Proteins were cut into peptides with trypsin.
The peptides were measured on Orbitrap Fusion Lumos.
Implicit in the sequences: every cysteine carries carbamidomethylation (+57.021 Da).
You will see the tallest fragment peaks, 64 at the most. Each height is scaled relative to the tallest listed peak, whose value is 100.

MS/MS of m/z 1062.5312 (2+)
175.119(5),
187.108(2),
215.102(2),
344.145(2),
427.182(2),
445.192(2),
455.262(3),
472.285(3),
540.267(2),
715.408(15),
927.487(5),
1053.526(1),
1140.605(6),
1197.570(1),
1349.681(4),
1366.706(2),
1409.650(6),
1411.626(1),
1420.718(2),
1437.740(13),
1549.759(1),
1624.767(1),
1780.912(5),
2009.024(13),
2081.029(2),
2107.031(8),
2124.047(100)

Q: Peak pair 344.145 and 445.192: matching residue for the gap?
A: Between the peaks lies a gap of 101.047, matching threonine (T), for which the residue mass is 101.048.

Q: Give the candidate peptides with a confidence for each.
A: DVETLEAPEGRPDSGVPSLR (confidence 0.99)

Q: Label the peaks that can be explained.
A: {"precursor": 2124.05, "y7": 715.41, "y19": 2009.02, "y14": 1437.74, "b13": 1409.65, "y11": 1140.61, "y1": 175.12, "y17": 1780.91, "y9": 927.49, "y13-NH3": 1349.68, "y4": 472.29, "y4-NH3": 455.26, "y13": 1366.71, "b4-H2O": 427.18, "a2": 187.11, "b4": 445.19, "y14-NH3": 1420.72, "b2": 215.10, "b3": 344.15, "b5-H2O": 540.27, "b11": 1197.57, "y15-NH3": 1549.76, "precursor-H2O++": 1053.53}

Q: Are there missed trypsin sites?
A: Zero.